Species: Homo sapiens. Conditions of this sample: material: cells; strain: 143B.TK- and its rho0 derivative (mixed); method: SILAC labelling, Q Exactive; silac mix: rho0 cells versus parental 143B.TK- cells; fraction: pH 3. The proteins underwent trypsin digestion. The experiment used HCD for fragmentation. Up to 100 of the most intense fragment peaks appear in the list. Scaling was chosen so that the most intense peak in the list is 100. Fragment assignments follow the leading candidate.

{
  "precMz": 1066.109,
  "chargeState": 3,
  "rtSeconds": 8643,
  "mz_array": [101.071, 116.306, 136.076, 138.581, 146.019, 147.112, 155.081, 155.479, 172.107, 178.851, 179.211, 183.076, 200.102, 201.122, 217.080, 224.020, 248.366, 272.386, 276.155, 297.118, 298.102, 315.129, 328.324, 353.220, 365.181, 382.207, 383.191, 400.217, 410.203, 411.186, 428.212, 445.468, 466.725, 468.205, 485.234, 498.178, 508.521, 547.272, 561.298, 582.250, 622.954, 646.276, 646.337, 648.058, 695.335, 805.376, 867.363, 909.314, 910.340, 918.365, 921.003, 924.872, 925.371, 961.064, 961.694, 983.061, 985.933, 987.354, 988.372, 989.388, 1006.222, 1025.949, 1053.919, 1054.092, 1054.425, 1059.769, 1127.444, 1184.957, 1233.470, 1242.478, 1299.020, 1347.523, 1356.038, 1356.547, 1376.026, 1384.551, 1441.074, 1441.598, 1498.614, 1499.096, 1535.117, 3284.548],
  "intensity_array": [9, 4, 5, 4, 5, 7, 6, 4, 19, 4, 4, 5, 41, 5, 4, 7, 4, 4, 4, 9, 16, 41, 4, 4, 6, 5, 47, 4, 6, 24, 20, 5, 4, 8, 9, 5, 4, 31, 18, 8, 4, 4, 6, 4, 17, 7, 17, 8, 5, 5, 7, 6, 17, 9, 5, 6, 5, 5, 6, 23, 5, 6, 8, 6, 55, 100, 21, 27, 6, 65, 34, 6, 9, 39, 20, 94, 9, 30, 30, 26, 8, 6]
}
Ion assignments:
  101.071 a1
  138.581 y2^2
  147.112 y1
  172.107 a2
  183.076 b2-NH3
  200.102 b2
  276.155 y2
  297.118 b3-H2O
  298.102 b3-NH3
  315.129 b3
  400.217 a4
  410.203 b4-H2O
  411.186 b4-NH3
  428.212 b4
  468.205 b5-NH3
  485.234 b5
  582.250 b6-NH3
  695.335 b7-NH3
  867.363 y14^2
  924.872 y15^2
  925.371 y15^2 13C
  961.064 y24^3
  989.388 y16^2
  1053.919 y17^2
  1054.425 y17^2 13C
  1059.769 p-H2O^3
  1127.444 y18^2
  1184.957 y19^2
  1233.470 y20-H2O^2
  1242.478 y20^2
  1299.020 y21^2
  1347.523 y22-NH3^2
  1356.038 y22^2
  1356.547 y22^2 13C
  1376.026 y23-NH3^2
  1384.551 y23^2
  1498.614 y25^2
Ranked matches:
1) QADIGNLDDFEEDNEDDDENRVNQEEK via the M+1 peak, fairly confident
Mods: none
Formula: C127H191N37O60
Matched intensity: 70%
Stretches of unproven order: Q1-A2, N14-E25